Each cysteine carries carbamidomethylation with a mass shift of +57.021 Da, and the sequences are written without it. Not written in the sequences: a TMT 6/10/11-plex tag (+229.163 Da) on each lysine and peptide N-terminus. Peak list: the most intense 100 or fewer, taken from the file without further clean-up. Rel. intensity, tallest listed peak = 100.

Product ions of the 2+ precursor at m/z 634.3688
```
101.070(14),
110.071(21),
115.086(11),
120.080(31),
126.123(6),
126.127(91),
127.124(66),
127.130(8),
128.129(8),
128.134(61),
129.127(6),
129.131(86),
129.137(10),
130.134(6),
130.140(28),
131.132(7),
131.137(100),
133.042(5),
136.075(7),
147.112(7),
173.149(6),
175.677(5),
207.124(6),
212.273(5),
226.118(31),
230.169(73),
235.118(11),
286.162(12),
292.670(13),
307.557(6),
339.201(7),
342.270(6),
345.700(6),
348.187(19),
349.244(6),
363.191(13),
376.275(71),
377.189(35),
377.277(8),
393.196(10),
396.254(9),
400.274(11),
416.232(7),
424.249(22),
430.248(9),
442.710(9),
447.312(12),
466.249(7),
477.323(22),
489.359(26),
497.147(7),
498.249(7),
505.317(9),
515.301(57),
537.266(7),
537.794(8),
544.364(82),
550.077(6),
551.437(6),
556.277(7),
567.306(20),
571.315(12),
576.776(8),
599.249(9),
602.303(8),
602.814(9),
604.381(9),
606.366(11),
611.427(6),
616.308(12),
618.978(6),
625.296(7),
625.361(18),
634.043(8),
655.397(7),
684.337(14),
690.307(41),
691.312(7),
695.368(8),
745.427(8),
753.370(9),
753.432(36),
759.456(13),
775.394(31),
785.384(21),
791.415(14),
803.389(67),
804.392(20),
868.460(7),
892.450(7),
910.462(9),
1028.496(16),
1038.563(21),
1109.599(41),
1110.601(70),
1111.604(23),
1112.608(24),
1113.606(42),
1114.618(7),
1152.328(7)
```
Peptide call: GLDFETK, probable
Calculated mass: 1266.7225 Da
Precursor mass error: +0.4 ppm
Intensity explained: 43%
Bond coverage: 5 of 6
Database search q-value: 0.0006
Protein: Cadherin-1 (CDH1, A0ABI7W4I5)
Protein's organism: Felis catus
Stretches of unproven order: G1-L2
Matched peaks: tag reporter (131.137) | tag reporter (126.127) | tag reporter (129.131) | whole tag (230.169) | y1 (376.275) | tag reporter (127.124) | tag reporter (128.134) | b3 (515.301) | y4 (753.432) | imm(F) (120.080) | tag reporter (130.140) | y2 (477.323) | p-H2O++ (625.361) | b5 (791.415) | b2 (400.274) | y3 (606.366) | tag reporter (129.137) | tag reporter (127.130) | y1 isotope (377.277) | tag reporter (128.129) | y5 (868.460) | tag reporter (131.132) | b6 (892.450) | tag reporter (129.127) | tag reporter (130.134) | tag reporter (126.123)

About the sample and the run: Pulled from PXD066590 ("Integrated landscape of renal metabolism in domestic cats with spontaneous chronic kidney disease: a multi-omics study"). Organism of origin: Felis catus. The study profiles metabolic reprogramming in the kidneys of domestic cats with spontaneous chronic kidney disease, comparing healthy controls, early-stage (IRIS 1/2) and late-stage (IRIS 3/4) CKD. Renal cortex and medulla proteomes were measured with TMT 6-plex multiplexing, with pooled reference channels in every set, alongside serum metabolomics and tissue RNA-seq. Experimental condition: material: kidney cortex. The peptides come from proteins digested with trypsin. Acquisition instrument: Orbitrap Fusion Lumos.